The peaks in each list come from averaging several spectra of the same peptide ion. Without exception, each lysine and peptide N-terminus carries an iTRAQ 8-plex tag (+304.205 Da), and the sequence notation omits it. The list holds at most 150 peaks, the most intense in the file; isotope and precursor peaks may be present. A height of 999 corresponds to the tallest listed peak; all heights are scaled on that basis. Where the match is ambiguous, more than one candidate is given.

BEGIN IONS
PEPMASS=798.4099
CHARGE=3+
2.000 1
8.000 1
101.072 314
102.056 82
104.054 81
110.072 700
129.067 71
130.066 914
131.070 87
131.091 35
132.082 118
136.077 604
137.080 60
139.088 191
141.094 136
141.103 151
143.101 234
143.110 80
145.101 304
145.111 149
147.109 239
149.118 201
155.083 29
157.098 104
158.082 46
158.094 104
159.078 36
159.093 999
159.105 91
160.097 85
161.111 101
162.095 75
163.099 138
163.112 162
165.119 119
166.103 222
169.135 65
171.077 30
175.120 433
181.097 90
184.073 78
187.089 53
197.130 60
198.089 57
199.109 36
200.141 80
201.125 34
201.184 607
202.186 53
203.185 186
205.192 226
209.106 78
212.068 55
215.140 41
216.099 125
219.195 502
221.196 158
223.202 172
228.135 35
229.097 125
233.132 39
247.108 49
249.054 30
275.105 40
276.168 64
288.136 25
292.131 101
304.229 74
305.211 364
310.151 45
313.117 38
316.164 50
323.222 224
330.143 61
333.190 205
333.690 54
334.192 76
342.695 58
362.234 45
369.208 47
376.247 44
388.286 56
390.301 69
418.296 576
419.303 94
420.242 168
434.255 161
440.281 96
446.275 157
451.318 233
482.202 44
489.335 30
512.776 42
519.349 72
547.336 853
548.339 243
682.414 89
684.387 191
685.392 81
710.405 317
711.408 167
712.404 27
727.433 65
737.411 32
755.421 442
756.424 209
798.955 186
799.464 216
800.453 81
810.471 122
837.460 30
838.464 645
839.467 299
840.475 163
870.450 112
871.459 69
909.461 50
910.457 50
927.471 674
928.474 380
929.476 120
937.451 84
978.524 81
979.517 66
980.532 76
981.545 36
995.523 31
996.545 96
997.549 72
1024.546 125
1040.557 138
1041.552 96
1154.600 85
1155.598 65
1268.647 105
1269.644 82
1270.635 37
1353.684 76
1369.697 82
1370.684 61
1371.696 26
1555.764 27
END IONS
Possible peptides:
#1 LEYQWTNNIGDAHTIGTR, high
Calculated mass: 2392.2078 Da
Matched intensity: 54%
Bond coverage: 15 of 17
Protein match: Outer membrane protein A (ompA, P0A910)
Position in protein: 160-177
Residues the ladder does not order: E2-Y3, H13-T14
Assigned peaks: 159.093 = immonium W; 110.072 = immonium H; 927.471 = y_9; 838.464 = b_4; 136.077 = immonium Y; 418.296 = b_1; 755.421 = y_7; 175.120 = y_1; 928.474 = y_9 iso1; 305.211 = whole tag; 710.405 = b_3; 101.072 = immonium Q; 839.467 = b_4 iso1; 756.424 = y_7 iso1; 333.190 = y_3; 684.387 = y_6; 711.408 = b_3 iso1; 840.475 = b_4 iso2; 446.275 = y_4; 1040.557 = y_10; 229.097 = int. NN; 1024.546 = b_5; 216.099 = int. TN; 810.471 = a_4; 929.476 = y_9 iso2; 870.450 = y_8; 1268.647 = y_12; 158.094 = y_1-NH3; 292.131 = int. YQ; 1041.552 = y_10 iso1; 996.545 = a_5; 419.303 = b_1 iso1; 682.414 = a_3; 160.097 = immonium W iso1; 1154.600 = y_11; 102.056 = immonium E; 1369.697 = y_13; 1269.644 = y_12 iso1; 685.392 = y_6 iso1; 200.141 = int. NI-CO; 209.106 = int. AH; 334.192 = y_3 iso1; 1353.684 = b_8; 997.549 = a_5 iso1; 519.349 = a_2; 871.459 = y_8 iso1; 390.301 = a_1; 1155.598 = y_11 iso1; 276.168 = y_2; 330.143 = int. TNN; 1370.684 = y_13 iso1; 197.130 = int. TI-H2O; 137.080 = immonium Y iso1; 342.695 = y_6^2; 198.089 = int. TN-H2O; 909.461 = y_9-H2O; 316.164 = y_3-NH3; 910.457 = y_9-H2O iso1; 369.208 = y_7-H2O^2; 310.151 = int. AHT; 215.140 = int. TI; 1270.635 = y_12 iso2; 159.078 = int. GT; 228.135 = int. NI; 737.411 = y_7-H2O; 1555.764 = y_14; 712.404 = b_3 iso2; 1371.696 = y_13 iso2; 288.136 = int. WT

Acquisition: Source species: Escherichia coli. Fragmentation was carried out by HCD.